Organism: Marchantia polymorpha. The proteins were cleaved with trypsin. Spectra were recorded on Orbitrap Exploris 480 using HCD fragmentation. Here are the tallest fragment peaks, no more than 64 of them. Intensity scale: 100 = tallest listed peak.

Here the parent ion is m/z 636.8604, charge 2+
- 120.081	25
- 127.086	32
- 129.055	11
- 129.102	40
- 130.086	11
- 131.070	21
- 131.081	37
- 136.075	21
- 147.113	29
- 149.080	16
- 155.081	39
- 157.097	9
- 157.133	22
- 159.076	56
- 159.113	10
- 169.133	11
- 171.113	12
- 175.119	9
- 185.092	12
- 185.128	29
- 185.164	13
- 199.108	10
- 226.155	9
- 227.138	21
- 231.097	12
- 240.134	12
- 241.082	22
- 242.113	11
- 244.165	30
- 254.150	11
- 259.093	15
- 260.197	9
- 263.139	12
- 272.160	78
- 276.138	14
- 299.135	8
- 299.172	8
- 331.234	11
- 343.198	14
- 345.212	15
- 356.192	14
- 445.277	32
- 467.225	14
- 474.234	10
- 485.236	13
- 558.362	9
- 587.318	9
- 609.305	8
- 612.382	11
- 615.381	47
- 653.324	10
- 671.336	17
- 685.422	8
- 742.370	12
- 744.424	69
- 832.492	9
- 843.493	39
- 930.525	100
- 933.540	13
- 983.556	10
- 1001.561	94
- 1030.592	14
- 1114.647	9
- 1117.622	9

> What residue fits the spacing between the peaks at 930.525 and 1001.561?
Observed difference: 71.036. Matching residue: alanine (A). Residue mass: 71.037.

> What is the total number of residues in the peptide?
Number of residues: 13.

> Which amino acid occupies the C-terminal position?
Lysine, symbol K.

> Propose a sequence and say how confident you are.
SAIASVEGINAIK
Certainty: 99%

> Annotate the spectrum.
930.53: y9+; 1001.56: y10+; 272.16: b3+; 744.42: y7+; 159.08: b2+; 615.38: y6+; 129.10: y1-H2O+; 843.49: y8+; 131.08: a2+; 445.28: y4+; 244.17: a3+; 185.13: int(AI); 147.11: y1+; 157.13: int(AI-CO); 356.19: int(GINA); 343.20: b4+; 171.11: int(GI); 130.09: y1-NH3+; 331.23: y3+; 254.15: b3-H2O+; 983.56: y10-H2O+; 260.20: y2+; 1114.65: y11+; 558.36: y5+; 299.17: int(INA)

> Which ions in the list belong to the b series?
b2, b3 and b4.

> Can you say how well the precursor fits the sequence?
From the calculated m/z, 636.8615, an error of -1.8 ppm follows.